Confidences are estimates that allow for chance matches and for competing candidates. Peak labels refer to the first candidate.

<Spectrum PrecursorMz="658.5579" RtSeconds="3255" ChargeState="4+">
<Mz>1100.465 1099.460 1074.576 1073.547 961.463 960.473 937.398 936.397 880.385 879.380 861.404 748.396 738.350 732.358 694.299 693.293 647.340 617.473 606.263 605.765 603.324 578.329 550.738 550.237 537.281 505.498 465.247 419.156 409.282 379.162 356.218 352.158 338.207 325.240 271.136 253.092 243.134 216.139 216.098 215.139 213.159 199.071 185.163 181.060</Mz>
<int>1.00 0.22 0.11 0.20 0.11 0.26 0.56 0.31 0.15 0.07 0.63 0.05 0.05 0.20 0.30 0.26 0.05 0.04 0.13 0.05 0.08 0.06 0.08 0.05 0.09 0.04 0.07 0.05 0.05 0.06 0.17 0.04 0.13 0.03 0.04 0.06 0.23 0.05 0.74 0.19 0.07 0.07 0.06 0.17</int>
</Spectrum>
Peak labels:
253.092	b2
352.158	b3
465.247	b4
578.329	b5
647.340	y6
732.358	y14++
738.350	b6
748.396	y7
Top candidate: DHVLLC[+57.0215]EGEDSKSDLNATTNSTPK
Chance of being right: 90%
Mods: carbamidomethylation on C6
Elemental formula: C107H175N31O44S
Error: -4.0 ppm
Explained intensity: 8%
Precursor neutral mass: 2630.202 Da
Stretches of unproven order: D1-H2, E7-D10, S11-A17, T19-K24
Probable second peptide in the scan: EILVEESNVQR/2 at m/z 658.34, with b2 243.134, b3 356.218, y5 603.324, y7 861.404, y8 960.473

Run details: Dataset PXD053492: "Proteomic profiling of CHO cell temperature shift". Source organism: Cricetulus griseus. Recorded for this sample: strain: CHO-K1 (monoclonal antibody producing); material: cells; medium: SFM-II; treatment: 37 °C (no shift). Enzyme used for proteolysis: trypsin. Recorded with HCD fragmentation (instrument: Orbitrap Eclipse).